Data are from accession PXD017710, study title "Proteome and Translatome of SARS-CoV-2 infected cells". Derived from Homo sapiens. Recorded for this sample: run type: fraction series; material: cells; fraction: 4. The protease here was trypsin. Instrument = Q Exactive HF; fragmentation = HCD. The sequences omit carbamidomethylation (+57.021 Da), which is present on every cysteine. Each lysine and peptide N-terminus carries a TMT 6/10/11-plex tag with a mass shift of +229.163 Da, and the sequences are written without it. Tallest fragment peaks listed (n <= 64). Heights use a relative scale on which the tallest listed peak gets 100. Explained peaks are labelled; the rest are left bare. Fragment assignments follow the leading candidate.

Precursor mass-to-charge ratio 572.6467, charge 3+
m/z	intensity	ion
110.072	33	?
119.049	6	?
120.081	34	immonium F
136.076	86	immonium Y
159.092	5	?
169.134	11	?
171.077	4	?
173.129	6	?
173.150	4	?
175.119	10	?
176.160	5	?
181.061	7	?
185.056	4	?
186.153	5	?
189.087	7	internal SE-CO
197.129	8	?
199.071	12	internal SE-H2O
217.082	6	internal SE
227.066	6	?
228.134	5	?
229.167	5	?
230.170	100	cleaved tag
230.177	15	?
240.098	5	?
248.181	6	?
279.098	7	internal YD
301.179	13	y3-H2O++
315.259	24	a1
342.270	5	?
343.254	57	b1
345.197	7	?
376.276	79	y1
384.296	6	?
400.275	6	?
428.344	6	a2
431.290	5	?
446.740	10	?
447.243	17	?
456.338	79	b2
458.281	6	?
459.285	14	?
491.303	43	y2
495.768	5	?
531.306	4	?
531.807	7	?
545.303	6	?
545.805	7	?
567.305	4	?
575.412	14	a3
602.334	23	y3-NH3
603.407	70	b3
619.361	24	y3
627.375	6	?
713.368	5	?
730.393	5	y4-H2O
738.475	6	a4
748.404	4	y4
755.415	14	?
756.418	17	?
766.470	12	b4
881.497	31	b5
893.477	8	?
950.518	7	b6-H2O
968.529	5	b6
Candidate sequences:
#1 ILFYDSEQDK - near certain, 99%
Modified residues: only the fixed ones; Calculated monoisotopic mass: 1714.9183 Da; Precursor error: -0.0 ppm; Explained intensity: 71%; Bonds covered: 9 of 9; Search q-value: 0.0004; From protein: Rho-associated protein kinase 2 (ROCK2, O75116); Location: 1182-1191; Observed mass: 1714.918 Da; Order not fixed by the main ion series: none